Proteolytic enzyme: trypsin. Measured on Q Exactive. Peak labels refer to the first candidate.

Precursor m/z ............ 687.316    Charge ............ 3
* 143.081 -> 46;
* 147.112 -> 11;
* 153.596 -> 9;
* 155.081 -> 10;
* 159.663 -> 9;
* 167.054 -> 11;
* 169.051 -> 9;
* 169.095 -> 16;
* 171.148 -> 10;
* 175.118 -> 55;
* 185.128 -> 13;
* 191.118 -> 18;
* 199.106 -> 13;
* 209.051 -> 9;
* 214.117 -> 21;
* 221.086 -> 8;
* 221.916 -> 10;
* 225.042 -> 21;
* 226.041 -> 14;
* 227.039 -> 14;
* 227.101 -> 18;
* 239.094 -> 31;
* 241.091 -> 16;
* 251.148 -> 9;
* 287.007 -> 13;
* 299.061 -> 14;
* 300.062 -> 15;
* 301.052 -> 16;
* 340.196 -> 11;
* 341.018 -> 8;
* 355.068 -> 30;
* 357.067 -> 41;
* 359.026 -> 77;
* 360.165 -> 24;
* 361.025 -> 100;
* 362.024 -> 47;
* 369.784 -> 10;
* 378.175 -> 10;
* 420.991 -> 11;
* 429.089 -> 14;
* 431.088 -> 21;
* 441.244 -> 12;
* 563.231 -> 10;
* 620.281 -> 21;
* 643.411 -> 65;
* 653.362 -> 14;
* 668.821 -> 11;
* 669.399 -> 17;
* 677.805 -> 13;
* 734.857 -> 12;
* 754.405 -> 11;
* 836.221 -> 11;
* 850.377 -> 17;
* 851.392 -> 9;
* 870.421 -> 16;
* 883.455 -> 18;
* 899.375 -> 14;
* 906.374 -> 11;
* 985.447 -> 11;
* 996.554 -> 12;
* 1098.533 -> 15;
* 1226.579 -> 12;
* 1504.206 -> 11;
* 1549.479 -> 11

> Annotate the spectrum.
m/z 143.081: b2
m/z 175.118: y1
m/z 214.117: b3
m/z 360.165: y3-NH3
m/z 620.281: y5
m/z 668.821: y11-H2O(2+)
m/z 734.857: y12(2+)
m/z 850.377: y14(2+)
m/z 870.421: y7
m/z 985.447: y8
m/z 1098.533: y9
m/z 1226.579: y10

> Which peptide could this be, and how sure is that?
- AAAFC(+57.02)ANQQLDHLNEAMR: very strong, 99%

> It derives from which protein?
Pyridoxamine 5'-phosphate oxidase N-terminal domain-containing protein (NITMOv2_1496, A0A0K2GBG9), residues 26 to 43.